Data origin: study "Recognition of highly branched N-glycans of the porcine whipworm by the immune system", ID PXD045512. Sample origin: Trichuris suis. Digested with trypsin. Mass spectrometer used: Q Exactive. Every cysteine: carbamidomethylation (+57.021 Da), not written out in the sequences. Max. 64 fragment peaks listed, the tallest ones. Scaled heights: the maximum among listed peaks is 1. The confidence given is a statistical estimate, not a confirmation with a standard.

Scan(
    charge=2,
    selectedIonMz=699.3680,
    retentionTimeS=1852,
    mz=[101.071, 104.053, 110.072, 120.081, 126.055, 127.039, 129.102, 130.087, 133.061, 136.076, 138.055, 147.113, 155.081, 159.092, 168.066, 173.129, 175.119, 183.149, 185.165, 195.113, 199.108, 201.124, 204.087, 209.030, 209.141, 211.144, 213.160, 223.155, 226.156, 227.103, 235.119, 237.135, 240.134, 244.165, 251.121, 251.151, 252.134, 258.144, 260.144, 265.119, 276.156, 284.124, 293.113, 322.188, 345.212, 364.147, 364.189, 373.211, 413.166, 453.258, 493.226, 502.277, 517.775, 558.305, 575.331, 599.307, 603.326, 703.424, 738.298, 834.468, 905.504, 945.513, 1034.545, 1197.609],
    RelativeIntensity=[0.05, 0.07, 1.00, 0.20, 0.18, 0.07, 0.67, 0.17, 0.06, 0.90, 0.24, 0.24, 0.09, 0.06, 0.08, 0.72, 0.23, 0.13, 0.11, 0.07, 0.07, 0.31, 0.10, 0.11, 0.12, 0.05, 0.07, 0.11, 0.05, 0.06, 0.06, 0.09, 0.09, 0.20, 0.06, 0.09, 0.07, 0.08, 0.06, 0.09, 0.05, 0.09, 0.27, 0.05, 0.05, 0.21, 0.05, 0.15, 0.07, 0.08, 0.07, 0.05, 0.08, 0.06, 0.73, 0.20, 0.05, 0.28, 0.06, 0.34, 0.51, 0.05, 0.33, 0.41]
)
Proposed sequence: SIYEAMKPFGVR (prob. 99%)
Modifications: none
Chemical formula: C64H100N16O17S
Error: +3.0 ppm
Intensity explained: 52%
Observed mass: 1396.721 Da
Fragment annotation: [(104.053, "imm M"), (120.081, "imm F"), (136.076, "imm Y"), (173.129, "a2"), (175.119, "y1"), (201.124, "b2"), (226.156, "internal KP"), (260.144, "internal MK"), (265.119, "internal YE-CO"), (293.113, "internal YE"), (364.189, "b3"), (453.258, "y8++"), (493.226, "b4"), (517.775, "y9++"), (558.305, "y5-NH3"), (575.331, "y5"), (599.307, "y10++"), (703.424, "y6"), (834.468, "y7"), (905.504, "y8"), (1034.545, "y9"), (1197.609, "y10")]